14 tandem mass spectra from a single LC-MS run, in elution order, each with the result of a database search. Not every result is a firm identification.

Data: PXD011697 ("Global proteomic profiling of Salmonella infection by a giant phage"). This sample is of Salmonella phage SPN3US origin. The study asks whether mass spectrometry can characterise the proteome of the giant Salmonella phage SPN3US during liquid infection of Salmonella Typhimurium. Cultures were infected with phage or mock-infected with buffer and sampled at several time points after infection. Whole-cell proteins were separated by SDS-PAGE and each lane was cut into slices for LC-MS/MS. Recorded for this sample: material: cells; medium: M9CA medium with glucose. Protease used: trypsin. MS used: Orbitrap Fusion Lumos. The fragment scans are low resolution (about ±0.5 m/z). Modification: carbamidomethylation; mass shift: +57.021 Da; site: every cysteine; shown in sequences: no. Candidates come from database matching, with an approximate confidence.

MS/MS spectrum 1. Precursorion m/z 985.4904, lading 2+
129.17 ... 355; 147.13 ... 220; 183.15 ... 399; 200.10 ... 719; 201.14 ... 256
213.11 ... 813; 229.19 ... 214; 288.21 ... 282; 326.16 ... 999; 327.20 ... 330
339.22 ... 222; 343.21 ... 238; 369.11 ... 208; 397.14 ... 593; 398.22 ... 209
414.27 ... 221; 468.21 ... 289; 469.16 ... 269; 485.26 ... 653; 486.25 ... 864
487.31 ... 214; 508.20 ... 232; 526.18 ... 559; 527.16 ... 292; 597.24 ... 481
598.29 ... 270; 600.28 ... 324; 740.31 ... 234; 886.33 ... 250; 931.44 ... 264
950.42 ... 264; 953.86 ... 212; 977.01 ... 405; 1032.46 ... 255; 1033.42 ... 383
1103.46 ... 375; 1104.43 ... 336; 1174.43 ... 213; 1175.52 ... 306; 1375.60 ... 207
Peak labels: 147.13 [y1+] | 486.25 [y4+] | 600.28 [y5+] | 931.44 [y8+] | 1032.46 [y9+] | 1103.46 [y10+] | 1174.43 [y11+] | 886.33 [y17++] | 950.42 [y18++] | 200.10 [b2+] | 468.21 [y4-H2O+] | 508.20 [b5-NH3+] | 487.31 [y4+ isotope]
Possible peptides: {"AQPDLAEAAATTTENPLQ(deam)K": "55%", "AQPDLAEAAATTTEN(deam)PLQK": "40%"}
The fragments leave the site open.
Measured neutral mass: 1968.966 Da

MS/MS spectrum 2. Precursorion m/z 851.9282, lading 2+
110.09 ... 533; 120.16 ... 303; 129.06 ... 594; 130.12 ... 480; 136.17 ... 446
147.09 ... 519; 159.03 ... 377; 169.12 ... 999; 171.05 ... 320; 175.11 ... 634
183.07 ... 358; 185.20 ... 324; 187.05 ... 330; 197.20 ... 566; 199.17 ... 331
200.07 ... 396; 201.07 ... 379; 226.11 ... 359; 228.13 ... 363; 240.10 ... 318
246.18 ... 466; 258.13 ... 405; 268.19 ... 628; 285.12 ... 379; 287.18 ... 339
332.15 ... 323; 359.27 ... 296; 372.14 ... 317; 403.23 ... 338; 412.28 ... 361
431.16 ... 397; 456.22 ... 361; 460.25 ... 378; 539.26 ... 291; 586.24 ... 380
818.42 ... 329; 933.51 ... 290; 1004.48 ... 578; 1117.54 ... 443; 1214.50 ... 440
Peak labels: 147.09 [y1+] | 246.18 [y2+] | 359.27 [y3+] | 460.25 [y4+] | 818.42 [y8+] | 933.51 [y9+] | 1004.48 [y10+] | 1117.54 [y11+] | 187.05 [b2+] | 586.24 [b6+] | 129.06 [y1-H2O+] | 228.13 [y2-H2O+] | 169.12 [b2-H2O+] | 159.03 [a2+]
Possible peptides: {"DAN(deam)GNLLADGDSVTIVK": "95%"}
Calculated monoisotopic mass: 1701.8421 Da
Share of listed intensity explained: 38%
Bond coverage: 9 of 16
Measured neutral mass: 1701.842 Da
Residues whose order the peaks leave open: D1-A2, N3-L6, G10-V13

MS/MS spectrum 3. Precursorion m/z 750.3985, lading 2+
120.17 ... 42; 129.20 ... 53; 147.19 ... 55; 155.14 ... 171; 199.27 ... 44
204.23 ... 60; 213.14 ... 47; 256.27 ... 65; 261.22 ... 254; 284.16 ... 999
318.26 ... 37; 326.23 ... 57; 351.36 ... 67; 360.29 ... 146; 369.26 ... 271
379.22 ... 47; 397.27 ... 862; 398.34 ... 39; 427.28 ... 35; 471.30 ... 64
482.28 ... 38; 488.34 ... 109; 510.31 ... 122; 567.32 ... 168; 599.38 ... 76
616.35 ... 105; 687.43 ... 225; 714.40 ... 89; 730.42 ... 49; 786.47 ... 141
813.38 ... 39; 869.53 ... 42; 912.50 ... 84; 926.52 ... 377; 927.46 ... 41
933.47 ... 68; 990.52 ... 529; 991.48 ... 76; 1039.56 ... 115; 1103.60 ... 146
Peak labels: 147.19 [y1+] | 204.23 [y2+] | 261.22 [y3+] | 360.29 [y4+] | 488.34 [y5+] | 616.35 [y6+] | 687.43 [y7+] | 786.47 [y8+] | 933.47 [y9+] | 990.52 [y10+] | 1103.60 [y11+] | 155.14 [b2+] | 284.16 [b3+] | 397.27 [b4+] | 510.31 [b5+] | 567.32 [b6+] | 714.40 [b7+] | 813.38 [b8+] | 129.20 [y1-H2O+] | 471.30 [y5-NH3+] | 599.38 [y6-NH3+] | 379.22 [b4-H2O+] | 256.27 [a3+] | 369.26 [a4+] | 482.28 [a5+] | 398.34 [b4+ isotope] | 991.48 [y10+ isotope]
Possible peptides: {"(+26)-AGELIGM(ox)VAQQVGGK": "90%"}
Calculated monoisotopic mass: 1498.7814 Da
Share of listed intensity explained: 83%
Bond coverage: 13 of 14
Measured neutral mass: 1498.782 Da
Residues whose order the peaks leave open: A1-G2

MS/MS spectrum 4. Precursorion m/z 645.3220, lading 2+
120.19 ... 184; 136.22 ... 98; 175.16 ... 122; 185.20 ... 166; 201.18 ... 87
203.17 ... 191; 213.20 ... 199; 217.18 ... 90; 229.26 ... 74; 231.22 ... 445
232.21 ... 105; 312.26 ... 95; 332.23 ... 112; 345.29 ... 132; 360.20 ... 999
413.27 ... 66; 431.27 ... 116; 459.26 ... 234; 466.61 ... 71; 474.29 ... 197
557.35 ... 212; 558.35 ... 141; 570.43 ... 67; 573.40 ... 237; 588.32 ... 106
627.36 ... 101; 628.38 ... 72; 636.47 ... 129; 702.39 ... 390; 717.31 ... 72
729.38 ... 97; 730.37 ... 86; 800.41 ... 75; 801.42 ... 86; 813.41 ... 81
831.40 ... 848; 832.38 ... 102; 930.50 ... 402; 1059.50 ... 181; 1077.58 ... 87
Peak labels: 175.16 [y1+] | 232.21 [y2+] | 345.29 [y3+] | 474.29 [y4+] | 573.40 [y5+] | 702.39 [y6+] | 831.40 [y7+] | 930.50 [y8+] | 1059.50 [y9+] | 231.22 [b2+] | 360.20 [b3+] | 459.26 [b4+] | 588.32 [b5+] | 717.31 [b6+] | 813.41 [y7-H2O+] | 213.20 [b2-H2O+] | 570.43 [b5-H2O+] | 203.17 [a2+] | 332.23 [a3+] | 431.27 [a4+] | 636.47 [p-H2O++] | 120.19 [Imm-F] | 832.38 [y7+ isotope]
Possible peptides: {"(+26)-FGEVEEVELGR": "85%"}
Calculated monoisotopic mass: 1288.6299 Da
Share of listed intensity explained: 77%
Bond coverage: 9 of 10
Measured neutral mass: 1288.629 Da
Residues whose order the peaks leave open: F1-G2

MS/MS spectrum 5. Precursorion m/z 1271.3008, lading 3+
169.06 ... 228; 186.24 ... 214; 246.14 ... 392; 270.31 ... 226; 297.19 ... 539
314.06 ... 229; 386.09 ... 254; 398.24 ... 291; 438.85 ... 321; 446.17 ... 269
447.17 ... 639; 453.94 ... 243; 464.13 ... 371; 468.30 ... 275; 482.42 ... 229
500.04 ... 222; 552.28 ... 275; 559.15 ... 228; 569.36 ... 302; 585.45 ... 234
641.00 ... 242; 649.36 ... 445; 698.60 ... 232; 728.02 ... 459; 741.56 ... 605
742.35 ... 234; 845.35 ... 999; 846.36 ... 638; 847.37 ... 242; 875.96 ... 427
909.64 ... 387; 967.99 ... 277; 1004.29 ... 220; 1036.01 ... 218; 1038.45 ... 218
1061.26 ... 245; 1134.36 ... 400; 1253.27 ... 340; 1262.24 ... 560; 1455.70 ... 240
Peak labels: 649.36 [y6+] | 845.35 [y8+] | 875.96 [y17++] | 464.13 [b4+] | 446.17 [b4-H2O+] | 447.17 [b4-NH3+] | 559.15 [b5-H2O+] | 846.36 [y8+ isotope]
Possible peptides: {"QTYALPPRPDLSGGM(ox)GSASSAPAQPQGDVLPVSNSTLK with an M+1 precursor": "50%", "QTYALPPRPDLSGGM(ox)GSASSAPAQPQ(deam)GDVLPVSNSTLK": "5%"}
The 1 Da shift has two readings: isotope or deamidation.
Measured neutral mass: 3810.881 Da (M+1 peak)

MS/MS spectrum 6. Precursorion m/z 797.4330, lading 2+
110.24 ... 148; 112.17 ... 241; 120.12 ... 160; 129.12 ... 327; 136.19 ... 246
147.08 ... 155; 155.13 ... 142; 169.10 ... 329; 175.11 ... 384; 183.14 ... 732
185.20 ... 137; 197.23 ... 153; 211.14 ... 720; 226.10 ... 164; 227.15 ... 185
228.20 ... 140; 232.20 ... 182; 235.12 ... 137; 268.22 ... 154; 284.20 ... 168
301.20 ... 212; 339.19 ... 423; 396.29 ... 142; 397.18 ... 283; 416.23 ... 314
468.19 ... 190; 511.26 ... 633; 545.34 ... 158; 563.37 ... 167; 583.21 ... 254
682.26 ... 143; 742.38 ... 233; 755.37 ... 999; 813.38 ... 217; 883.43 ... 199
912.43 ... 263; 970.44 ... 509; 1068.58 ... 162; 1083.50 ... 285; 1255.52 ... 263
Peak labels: 175.11 [y1+] | 232.20 [y2+] | 416.23 [y4+] | 545.34 [y5+] | 755.37 [y7+] | 883.43 [y8+] | 970.44 [y9+] | 1083.50 [y10+] | 1255.52 [y12+] | 211.14 [b2+] | 339.19 [b3+] | 396.29 [b4+] | 511.26 [b5+] | 112.17 [a1+] | 183.14 [a2+]
Possible peptides: {"(+26)-IAQGDLSQPIEALGR": "90%"}
Calculated monoisotopic mass: 1592.8522 Da
Share of listed intensity explained: 56%
Bond coverage: 11 of 14
Measured neutral mass: 1592.851 Da
Residues whose order the peaks leave open: I1-A2, P9-I10, A12-L13

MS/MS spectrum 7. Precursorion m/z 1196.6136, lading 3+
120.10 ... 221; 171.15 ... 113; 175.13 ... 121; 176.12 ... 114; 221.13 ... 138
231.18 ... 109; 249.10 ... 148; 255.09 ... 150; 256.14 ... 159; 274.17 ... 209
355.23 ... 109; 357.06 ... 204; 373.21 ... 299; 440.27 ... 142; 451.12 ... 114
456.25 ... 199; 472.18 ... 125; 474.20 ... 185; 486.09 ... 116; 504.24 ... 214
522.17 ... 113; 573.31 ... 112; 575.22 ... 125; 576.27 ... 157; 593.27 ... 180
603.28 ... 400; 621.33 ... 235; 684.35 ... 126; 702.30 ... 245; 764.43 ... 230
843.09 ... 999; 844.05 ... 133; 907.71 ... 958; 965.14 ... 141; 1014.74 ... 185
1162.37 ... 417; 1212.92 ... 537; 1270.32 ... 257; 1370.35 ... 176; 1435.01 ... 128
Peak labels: 175.13 [y1+] | 440.27 [y4+] | 764.43 [y7+] | 843.09 [y15++] | 907.71 [y16++] | 965.14 [y17++] | 1014.74 [y18++] | 1162.37 [y21++] | 1212.92 [y22++] | 1270.32 [y23++] | 1370.35 [y25++] | 1435.01 [y26++] | 249.10 [b2+] | 451.12 [b4+] | 522.17 [b5+] | 621.33 [b6+] | 255.09 [y2-NH3+] | 231.18 [b2-H2O+] | 504.24 [b5-H2O+] | 603.28 [b6-H2O+] | 702.30 [b7-H2O+] | 221.13 [a2+] | 593.27 [a6+] | 120.10 [Imm-F]
Possible peptides: {"FTN(deam)SAVVETVDTPVVVDEPRPVENVEQPVPAPR": "98%"}
Calculated monoisotopic mass: 3586.8155 Da
Share of listed intensity explained: 73%
Bond coverage: 16 of 32
Measured neutral mass: 3586.819 Da
Residues whose order the peaks leave open: F1-T2, N3-S4, T9-V10, P13-V15, P19-E26, Q27-V29, P30-P32

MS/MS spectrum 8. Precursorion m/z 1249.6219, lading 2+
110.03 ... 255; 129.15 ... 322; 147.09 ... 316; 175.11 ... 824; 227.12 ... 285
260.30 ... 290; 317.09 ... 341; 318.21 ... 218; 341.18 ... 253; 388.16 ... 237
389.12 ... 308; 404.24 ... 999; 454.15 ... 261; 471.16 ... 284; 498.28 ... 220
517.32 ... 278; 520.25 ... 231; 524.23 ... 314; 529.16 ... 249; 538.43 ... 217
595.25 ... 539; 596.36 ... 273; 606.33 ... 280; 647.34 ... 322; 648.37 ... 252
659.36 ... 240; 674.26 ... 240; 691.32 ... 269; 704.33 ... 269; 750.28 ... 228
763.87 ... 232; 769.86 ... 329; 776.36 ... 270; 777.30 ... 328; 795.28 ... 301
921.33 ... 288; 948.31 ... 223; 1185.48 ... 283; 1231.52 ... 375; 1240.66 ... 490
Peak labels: 147.09 [y1+] | 260.30 [y2+] | 317.09 [y3+] | 404.24 [y4+] | 647.34 [y6+] | 776.36 [y7+] | 595.25 [b5+] | 129.15 [y1-H2O+] | 674.26 [b6-H2O+] | 596.36 [b5+ isotope]
Possible peptides: {"VPEIRPPMALEAWCAEQDSGLK with an M+1 precursor": "85%"}
Calculated monoisotopic mass: 2496.2141 Da
Share of listed intensity explained: 31%
Bond coverage: 7 of 21
Measured neutral mass: 2497.229 Da (M+1 peak)
Residues whose order the peaks leave open: V1-R5, P6-A15, Q17-D18

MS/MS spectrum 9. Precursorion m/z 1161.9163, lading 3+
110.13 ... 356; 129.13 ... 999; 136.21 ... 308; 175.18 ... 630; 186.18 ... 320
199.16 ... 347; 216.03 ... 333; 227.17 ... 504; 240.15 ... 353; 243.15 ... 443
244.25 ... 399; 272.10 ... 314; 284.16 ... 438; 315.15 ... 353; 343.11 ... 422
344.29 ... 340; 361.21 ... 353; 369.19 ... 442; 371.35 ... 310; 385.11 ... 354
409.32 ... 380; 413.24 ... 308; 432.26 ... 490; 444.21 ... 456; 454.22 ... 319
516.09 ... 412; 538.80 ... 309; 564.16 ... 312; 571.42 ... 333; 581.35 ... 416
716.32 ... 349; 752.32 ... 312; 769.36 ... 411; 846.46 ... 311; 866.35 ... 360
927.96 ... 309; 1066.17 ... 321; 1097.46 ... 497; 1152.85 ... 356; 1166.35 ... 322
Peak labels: 175.18 [y1+] | 361.21 [y3+] | 432.26 [y4+] | 769.36 [y7+] | 1097.46 [y10+] | 1066.17 [y18++] | 927.96 [y24+++] | 516.09 [b5+] | 110.13 [Imm-H] | 136.21 [Imm-Y]
Possible peptides: {"ATELTWHDVLADEKQQPYFINTLHTVAGER with an M+1 precursor": "90%"}
Calculated monoisotopic mass: 3481.7266 Da
Share of listed intensity explained: 26%
Bond coverage: 8 of 29
Measured neutral mass: 3482.727 Da (M+1 peak)
Residues whose order the peaks leave open: A1-T5, H7-D12, E13-I20, N21-L23, H24-V26, G28-E29

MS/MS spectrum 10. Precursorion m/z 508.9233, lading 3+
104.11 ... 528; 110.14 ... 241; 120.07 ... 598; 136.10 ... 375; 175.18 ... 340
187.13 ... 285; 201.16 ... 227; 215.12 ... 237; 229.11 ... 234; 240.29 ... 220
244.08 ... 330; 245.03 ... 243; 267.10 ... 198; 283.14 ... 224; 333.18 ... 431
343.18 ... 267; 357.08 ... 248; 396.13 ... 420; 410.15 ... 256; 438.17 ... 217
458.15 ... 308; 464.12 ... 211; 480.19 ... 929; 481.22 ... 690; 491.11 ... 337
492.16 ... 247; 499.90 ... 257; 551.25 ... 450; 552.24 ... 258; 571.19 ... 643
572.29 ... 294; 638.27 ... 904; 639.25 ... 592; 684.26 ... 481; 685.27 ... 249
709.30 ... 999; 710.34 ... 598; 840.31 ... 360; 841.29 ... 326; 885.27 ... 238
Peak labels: 175.18 [y1+] | 333.18 [y3+] | 480.19 [y4+] | 551.25 [y5+] | 638.27 [y6+] | 709.30 [y7+] | 840.31 [y8+] | 229.11 [b2+] | 571.19 [b5+] | 684.26 [b6+] | 201.16 [a2+] | 104.11 [Imm-M] | 120.07 [Imm-F] | 572.29 [b5+ isotope] | 685.27 [b6+ isotope] | 710.34 [y7+ isotope]
Possible peptides: {"IDVDQIMASAFASR with an M+1 precursor": "99%"}
Calculated monoisotopic mass: 1522.7450 Da
Share of listed intensity explained: 53%
Bond coverage: 9 of 13
Measured neutral mass: 1523.748 Da (M+1 peak)
Residues whose order the peaks leave open: I1-D2, V3-Q5, A12-S13

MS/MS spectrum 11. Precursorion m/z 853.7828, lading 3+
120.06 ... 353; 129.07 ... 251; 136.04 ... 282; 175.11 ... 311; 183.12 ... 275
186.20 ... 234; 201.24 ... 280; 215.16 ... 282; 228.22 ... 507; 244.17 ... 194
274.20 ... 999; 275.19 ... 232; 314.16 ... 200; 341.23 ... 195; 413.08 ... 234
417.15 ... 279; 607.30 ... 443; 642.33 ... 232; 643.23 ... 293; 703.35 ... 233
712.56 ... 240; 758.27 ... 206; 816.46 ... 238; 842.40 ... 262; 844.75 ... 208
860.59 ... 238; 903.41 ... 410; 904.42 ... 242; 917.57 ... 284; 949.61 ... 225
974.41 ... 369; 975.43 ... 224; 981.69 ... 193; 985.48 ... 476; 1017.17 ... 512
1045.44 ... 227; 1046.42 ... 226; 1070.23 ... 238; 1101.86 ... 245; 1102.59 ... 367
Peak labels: 175.11 [y1+] | 274.20 [y2+] | 607.30 [y5+] | 917.57 [y16++] | 1102.59 [y20++] | 129.07 [b2+] | 228.22 [b3+] | 413.08 [b5+] | 120.06 [Imm-F]
Possible peptides: {"GAVQGIAELITRPGLM(ox)N(deam)VDFADVR": "50%", "GAVQGIAELITRPGLM(ox)NVDFADVR with an M+1 precursor": "25%"}
The 1 Da shift has two readings: isotope or deamidation.
Measured neutral mass: 2558.327 Da

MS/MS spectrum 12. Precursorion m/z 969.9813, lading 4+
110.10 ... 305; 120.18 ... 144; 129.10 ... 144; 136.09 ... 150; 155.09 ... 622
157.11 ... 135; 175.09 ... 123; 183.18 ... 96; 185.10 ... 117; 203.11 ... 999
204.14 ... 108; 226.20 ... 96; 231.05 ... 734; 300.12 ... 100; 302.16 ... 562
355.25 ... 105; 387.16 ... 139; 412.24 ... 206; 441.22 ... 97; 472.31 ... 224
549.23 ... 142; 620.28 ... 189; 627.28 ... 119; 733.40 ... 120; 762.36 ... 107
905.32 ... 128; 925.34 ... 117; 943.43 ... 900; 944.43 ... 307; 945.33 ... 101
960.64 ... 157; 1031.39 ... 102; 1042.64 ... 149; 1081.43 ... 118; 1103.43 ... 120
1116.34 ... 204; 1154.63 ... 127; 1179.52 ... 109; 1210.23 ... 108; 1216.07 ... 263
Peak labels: 355.25 [y3+] | 412.24 [y4+] | 549.23 [y5+] | 620.28 [y6+] | 733.40 [y7+] | 943.43 [y9+] | 472.31 [y9++] | 1042.64 [y10+] | 1179.52 [y11+] | 1031.39 [y26+++] | 1154.63 [y30+++] | 1216.07 [y32+++] | 231.05 [b2+] | 302.16 [b3+] | 1103.43 [b19++] | 129.10 [y1-H2O+] | 203.11 [a2+] | 1116.34 [y29+++ or y19++] | 110.10 [Imm-H] | 120.18 [Imm-F] | 136.09 [Imm-Y] | 944.43 [y9+ isotope]
Possible peptides: {"VMALDGVVQTTERDEFIYHEMMTHVPLLAHGHAK with an M+1 precursor": "90%"}
Calculated monoisotopic mass: 3874.8957 Da
Share of listed intensity explained: 71%
Bond coverage: 13 of 33
Measured neutral mass: 3875.896 Da (M+1 peak)
Residues whose order the peaks leave open: V1-M2, D5-V8, Q9-H19, E20-T23, P26-L27, H32-K34

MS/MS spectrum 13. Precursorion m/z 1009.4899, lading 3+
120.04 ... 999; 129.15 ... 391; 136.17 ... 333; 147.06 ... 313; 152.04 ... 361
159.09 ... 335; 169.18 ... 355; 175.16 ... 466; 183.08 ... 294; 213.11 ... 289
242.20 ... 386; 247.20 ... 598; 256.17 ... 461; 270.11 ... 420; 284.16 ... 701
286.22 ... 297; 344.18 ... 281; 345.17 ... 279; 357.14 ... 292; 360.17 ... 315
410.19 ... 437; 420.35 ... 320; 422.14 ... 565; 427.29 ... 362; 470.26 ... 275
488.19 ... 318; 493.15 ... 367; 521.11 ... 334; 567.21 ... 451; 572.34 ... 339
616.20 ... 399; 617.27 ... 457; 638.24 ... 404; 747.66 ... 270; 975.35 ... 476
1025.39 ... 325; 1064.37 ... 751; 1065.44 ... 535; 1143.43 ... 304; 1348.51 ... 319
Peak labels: 147.06 [y1+] | 567.21 [y5+] | 284.16 [y5++] | 638.24 [y6+] | 1064.37 [y10+] | 747.66 [y13++] | 247.20 [b2+] | 360.17 [b3+] | 975.35 [b10+] | 1143.43 [b12+] | 120.04 [Imm-F] | 159.09 [Imm-W] | 1065.44 [y10+ isotope]
Possible peptides: {"FVLPGDM(ox)AGAPALQFFPWPDVDAFGESK with an M+1 precursor": "90%"}
Calculated monoisotopic mass: 3024.4368 Da
Share of listed intensity explained: 40%
Bond coverage: 9 of 27
Measured neutral mass: 3025.448 Da (M+1 peak)
Residues whose order the peaks leave open: F1-V2, P4-A10, P11-A12, L13-F15, F16-W18, P19-D22, F24-S27

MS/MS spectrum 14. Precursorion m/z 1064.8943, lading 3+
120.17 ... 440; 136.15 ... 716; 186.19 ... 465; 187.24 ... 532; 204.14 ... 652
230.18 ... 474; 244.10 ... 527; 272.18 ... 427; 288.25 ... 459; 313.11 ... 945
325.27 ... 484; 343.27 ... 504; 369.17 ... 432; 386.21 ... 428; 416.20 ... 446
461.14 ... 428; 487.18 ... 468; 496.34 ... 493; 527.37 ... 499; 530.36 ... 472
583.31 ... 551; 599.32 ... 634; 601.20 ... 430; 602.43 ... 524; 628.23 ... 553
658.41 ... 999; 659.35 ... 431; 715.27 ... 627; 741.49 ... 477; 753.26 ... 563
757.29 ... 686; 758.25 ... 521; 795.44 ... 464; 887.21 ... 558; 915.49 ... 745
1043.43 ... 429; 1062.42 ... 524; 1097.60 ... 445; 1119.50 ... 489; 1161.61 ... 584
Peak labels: 204.14 [y2+] | 487.18 [y5+] | 244.10 [y5++] | 658.41 [y7+] | 915.49 [y10+] | 1062.42 [y11+] | 1161.61 [y12+] | 583.31 [y6-H2O+] | 659.35 [y7+ isotope]
Possible peptides: {"TTTTQLLAQWSQLLGETSAVM(ox)GTVGNGLLGK with an M+1 precursor": "90%"}
Calculated monoisotopic mass: 3190.6544 Da
Share of listed intensity explained: 25%
Bond coverage: 6 of 30
Measured neutral mass: 3191.661 Da (M+1 peak)
Residues whose order the peaks leave open: T1-A19, G22-V24, G25-N26, G27-L29, G30-K31